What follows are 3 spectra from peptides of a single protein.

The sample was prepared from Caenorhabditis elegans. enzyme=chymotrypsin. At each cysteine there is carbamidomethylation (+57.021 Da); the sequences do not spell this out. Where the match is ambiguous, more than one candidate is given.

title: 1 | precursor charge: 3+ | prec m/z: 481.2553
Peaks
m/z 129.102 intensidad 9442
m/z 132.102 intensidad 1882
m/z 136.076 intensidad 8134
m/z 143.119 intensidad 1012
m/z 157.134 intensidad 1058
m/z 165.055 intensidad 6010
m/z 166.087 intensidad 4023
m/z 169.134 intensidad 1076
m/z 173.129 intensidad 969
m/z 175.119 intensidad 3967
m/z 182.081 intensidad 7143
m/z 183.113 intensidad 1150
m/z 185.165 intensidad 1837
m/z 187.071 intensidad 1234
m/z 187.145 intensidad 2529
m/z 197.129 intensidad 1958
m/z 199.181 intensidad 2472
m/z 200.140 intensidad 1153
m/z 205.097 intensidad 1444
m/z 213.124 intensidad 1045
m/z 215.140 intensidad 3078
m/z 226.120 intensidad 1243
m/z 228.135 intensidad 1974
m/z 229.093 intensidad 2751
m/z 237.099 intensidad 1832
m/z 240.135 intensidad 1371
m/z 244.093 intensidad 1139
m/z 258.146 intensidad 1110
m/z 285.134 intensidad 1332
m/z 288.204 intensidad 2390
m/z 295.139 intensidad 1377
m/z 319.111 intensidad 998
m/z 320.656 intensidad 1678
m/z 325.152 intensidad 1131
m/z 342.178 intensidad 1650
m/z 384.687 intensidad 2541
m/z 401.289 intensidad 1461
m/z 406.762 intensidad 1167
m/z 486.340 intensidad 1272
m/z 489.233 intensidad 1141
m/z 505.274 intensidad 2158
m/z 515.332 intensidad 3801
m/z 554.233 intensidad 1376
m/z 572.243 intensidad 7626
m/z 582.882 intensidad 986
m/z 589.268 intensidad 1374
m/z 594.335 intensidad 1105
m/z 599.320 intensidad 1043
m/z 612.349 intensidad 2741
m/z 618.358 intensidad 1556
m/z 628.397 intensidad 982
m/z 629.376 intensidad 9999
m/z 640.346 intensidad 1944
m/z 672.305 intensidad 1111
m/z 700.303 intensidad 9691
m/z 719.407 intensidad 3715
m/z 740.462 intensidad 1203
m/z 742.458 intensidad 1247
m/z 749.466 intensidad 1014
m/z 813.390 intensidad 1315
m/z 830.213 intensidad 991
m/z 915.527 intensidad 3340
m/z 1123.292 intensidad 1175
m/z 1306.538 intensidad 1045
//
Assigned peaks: {"175.119": "y1+ +R", "288.204": "y2+ +L", "401.289": "y3+ +L", "515.332": "y4+ +N", "629.376": "y5+ +N", "742.458": "y6+ +I", "572.243": "b5+", "700.303": "b6+ +Q", "813.390": "b7+ +I", "612.349": "y5-NH3+", "554.233": "b5-H2O+", "672.305": "a6+", "342.178": "int. INN"}
Best match: GNREDQINNLLR
Estimated confidence: 99%

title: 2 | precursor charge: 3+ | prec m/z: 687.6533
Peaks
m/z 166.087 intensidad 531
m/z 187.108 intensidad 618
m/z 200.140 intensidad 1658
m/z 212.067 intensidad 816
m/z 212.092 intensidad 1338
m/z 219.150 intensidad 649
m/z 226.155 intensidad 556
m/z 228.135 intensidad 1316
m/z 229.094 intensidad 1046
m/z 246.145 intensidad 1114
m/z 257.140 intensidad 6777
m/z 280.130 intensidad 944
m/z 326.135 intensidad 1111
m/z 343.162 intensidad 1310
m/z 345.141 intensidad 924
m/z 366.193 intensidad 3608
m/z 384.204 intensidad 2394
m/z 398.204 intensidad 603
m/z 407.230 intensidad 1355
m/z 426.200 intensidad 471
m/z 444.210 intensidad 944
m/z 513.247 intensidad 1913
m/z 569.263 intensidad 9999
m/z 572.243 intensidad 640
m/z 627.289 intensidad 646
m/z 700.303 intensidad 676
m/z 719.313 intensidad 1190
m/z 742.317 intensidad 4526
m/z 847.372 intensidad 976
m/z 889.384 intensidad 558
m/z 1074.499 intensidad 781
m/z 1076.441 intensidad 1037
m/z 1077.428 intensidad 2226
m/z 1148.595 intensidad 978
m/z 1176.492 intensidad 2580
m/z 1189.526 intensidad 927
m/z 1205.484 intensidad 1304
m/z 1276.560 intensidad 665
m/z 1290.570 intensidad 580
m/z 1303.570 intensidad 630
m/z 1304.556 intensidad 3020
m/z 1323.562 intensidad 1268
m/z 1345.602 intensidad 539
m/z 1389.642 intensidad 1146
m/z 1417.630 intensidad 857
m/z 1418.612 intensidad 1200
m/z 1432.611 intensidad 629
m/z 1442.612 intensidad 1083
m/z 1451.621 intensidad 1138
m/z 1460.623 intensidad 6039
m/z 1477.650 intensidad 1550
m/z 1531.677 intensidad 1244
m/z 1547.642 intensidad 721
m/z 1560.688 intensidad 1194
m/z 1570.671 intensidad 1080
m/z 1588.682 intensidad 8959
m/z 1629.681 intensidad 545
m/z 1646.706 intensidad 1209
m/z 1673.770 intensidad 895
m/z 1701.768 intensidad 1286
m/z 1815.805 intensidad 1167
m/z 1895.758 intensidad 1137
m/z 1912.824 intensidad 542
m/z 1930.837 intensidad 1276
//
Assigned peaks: {"246.145": "y2+ +NL", "384.204": "b3+ +HFV", "513.247": "b4+ +E", "627.289": "b6+ +GG", "742.317": "b7+ +D", "889.384": "b8+ +F", "1345.602": "b12+", "1460.623": "b13+ +D", "1588.682": "b14+ +Q", "1701.768": "b15+ +I", "1815.805": "b16+ +N", "228.135": "y2-H2O+", "343.162": "y3-NH3+", "1417.630": "y12-NH3+", "1531.677": "y14-NH3+", "366.193": "b3-H2O+", "1442.612": "b13-H2O+", "1570.671": "b14-H2O+", "1912.824": "b17-NH3+", "257.140": "a2+", "1560.688": "a14+", "1673.770": "a15+", "229.094": "int. NN"}
Best match: HFVEGGDFGNREDQINNL
Estimated confidence: 99%

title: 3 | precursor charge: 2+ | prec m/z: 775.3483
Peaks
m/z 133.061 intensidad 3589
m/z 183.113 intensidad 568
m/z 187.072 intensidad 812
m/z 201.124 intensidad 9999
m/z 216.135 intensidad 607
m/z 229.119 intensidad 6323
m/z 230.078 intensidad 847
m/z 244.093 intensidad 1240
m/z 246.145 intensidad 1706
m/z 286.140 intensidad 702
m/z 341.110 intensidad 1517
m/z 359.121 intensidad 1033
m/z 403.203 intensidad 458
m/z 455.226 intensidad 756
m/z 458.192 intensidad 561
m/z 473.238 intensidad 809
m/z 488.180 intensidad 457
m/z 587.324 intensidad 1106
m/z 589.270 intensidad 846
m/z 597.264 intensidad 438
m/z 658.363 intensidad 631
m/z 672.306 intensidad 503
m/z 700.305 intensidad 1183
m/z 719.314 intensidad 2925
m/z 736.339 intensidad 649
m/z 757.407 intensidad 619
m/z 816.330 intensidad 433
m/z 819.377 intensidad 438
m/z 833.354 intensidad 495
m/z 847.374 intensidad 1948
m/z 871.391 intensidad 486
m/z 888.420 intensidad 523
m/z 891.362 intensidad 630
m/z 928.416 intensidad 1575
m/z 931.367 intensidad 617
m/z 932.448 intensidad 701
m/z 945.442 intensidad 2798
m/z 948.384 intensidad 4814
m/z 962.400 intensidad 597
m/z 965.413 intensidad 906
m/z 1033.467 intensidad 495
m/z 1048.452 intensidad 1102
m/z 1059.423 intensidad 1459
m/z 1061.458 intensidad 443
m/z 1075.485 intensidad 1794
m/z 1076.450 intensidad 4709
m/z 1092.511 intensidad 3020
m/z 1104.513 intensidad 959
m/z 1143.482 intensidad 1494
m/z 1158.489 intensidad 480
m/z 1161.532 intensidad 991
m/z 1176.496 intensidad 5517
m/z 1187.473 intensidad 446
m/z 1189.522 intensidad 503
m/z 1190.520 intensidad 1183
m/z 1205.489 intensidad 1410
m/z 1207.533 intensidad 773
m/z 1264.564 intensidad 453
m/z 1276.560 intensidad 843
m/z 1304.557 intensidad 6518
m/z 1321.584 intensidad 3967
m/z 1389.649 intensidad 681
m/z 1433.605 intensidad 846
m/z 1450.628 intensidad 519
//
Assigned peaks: {"133.061": "y1+ +N", "246.145": "y2+ +I", "888.420": "y7+", "945.442": "y8+ +G", "1092.511": "y9+ +F", "1207.533": "y10+ +D", "1264.564": "y11+ +G", "1321.584": "y12+ +G", "1450.628": "y13+ +E", "229.119": "b2+ +VE", "286.140": "b3+ +G", "458.192": "b5+ +GD", "1061.458": "b10+", "1176.496": "b11+ +D", "1304.557": "b12+ +Q", "871.391": "y7-NH3+", "928.416": "y8-NH3+", "1075.485": "y9-NH3+", "1189.522": "y10-H2O+", "1190.520": "y10-NH3+", "1433.605": "y13-NH3+", "1158.489": "b11-H2O+", "201.124": "a2+", "1033.467": "a10+", "1276.560": "a12+", "187.072": "int. EG", "230.078": "int. GGD", "244.093": "int. DQ", "359.121": "int. EGGD"}
Best match: VEGGDFGNREDQIN
Estimated confidence: 99%

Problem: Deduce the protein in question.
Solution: Large ribosomal subunit protein uL30 (rpl-7, O01802).

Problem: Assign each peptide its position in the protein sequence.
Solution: HFVEGGDFGNREDQINNL (222-239), VEGGDFGNREDQIN (224-237), GNREDQINNLLR (230-241).

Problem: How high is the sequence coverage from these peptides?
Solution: 20 of 244 residues; coverage 8%.